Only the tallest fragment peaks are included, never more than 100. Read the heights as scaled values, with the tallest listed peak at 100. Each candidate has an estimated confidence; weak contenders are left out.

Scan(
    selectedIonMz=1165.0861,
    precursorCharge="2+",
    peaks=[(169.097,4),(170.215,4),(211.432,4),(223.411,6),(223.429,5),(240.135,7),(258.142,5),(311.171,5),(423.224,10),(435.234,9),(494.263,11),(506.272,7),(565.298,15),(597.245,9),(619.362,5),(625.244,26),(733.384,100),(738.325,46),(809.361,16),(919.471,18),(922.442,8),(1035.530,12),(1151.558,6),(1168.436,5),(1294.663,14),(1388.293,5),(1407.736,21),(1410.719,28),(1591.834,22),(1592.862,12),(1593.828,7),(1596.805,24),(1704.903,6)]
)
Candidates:
1) GMDPSHIALIDIFWPAAAFEK (99%)
Modified residues: none; Mass error: -1.6 ppm; Intensity explained: 88%; Source protein: DNA polymerase sliding clamp (pcn, A0A060HU81); Species: Nitrososphaera viennensis; Residues whose order the peaks leave open: G1-H6, D11-F13, P15-A16, F19-K21
Peak identities:
- 169.097: int. PA
- 240.135: int. PAA
- 258.142: y2-H2O
- 311.171: int. PAAA
- 423.224: y3
- 435.234: int. PSHI
- 494.263: y4
- 506.272: int. PSHIA
- 565.298: y5
- 597.245: a6
- 625.244: b6
- 733.384: y7
- 738.325: b7
- 809.361: b8
- 919.471: y8
- 922.442: b9
- 1035.530: b10
- 1294.663: y11
- 1407.736: y12
- 1410.719: b13
- 1591.834: y14
- 1596.805: b14
- 1704.903: y15

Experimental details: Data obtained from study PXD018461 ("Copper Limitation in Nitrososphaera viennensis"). The sample derives from Nitrososphaera viennensis EN76. Sample conditions: strain: EN76; material: cells; treatment: copper limitation (TETA chelator); time: 13 days; extract: TRIzol protein extract. The sample was digested using trypsin. MS/MS acquired on Q Exactive Plus. Fragments with a clear isotope pattern were recalculated as singly charged ions.